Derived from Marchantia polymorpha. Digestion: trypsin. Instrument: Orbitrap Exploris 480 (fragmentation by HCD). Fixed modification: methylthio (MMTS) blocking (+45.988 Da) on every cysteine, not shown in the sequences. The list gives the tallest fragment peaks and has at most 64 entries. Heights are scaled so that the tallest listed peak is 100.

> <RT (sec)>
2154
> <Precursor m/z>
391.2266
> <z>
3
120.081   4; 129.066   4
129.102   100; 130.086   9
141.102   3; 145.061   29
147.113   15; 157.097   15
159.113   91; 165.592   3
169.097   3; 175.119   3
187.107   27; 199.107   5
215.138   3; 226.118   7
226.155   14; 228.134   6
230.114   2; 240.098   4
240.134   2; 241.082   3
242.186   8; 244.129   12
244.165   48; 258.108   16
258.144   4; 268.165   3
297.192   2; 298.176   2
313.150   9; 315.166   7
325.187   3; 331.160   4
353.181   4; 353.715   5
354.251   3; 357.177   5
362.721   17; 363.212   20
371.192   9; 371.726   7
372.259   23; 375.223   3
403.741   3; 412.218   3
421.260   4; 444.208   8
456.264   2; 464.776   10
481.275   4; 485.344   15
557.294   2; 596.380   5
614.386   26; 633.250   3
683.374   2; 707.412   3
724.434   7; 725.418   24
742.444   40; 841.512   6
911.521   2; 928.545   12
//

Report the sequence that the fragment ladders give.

With a charge of 3+, the precursor at m/z 391.2266 amounts to 1170.658 Da as a neutral molecule.

For the y series, read from the C-terminus and start from water plus a proton (19.018):
y1 147.113: +128.095 = K
y2 244.165: +97.052 = P
y3 372.259: +128.094 = K
y4 485.344: +113.085 = L/I
y5 614.386: +129.042 = E
y6 742.444: +128.058 = Q
y7 841.512: +99.068 = V
y8 928.545: +87.033 = S
Subtract the last y ion from the whole peptide (MH+): 243.12 = tentatively D + K, or G + W, or R + S, order unknown

The b ions, taken from the N-terminus, build up from a proton (1.007):
b2 145.061: +144.054 = tentatively G + S, order unknown
b3 244.129: +99.068 = V
b4 331.160: +87.031 = S

Putting the steps together: {144.054}VSVQELKPK. This is not a full sequence. Mass does not tell L from I, so L stands for either.

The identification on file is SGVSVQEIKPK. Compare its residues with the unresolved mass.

144.054: SG, 144.053 by calculation
Calculated mass 1170.661 Da; observed 1170.658 Da.

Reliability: 99%
Fragment ions:
129.102	y1-H2O
130.086	y1-NH3
145.061	b2
147.113	y1
157.097	internal GV
159.113	internal VS-CO
169.097	internal VS-H2O
187.107	internal VS
226.118	b3-H2O
226.155	y2-H2O
228.134	internal VQ
230.114	internal QE-CO
240.098	internal QE-H2O
242.186	internal IK
244.129	b3
244.165	y2
258.108	internal QE
313.150	b4-H2O
315.166	internal SVQ
331.160	b4
353.181	internal QEI-H2O
354.251	y3-H2O
357.177	internal VQE
362.721	y6-H2O²⁺
363.212	y6-NH3²⁺
371.192	internal QEI
371.726	y6²⁺
372.259	y3
412.218	b5-H2O
421.260	y7²⁺
444.208	internal SVQE
456.264	y8-NH3²⁺
464.776	y8²⁺
485.344	y4
596.380	y5-H2O
614.386	y5
724.434	y6-H2O
725.418	y6-NH3
742.444	y6
841.512	y7
911.521	y8-NH3
928.545	y8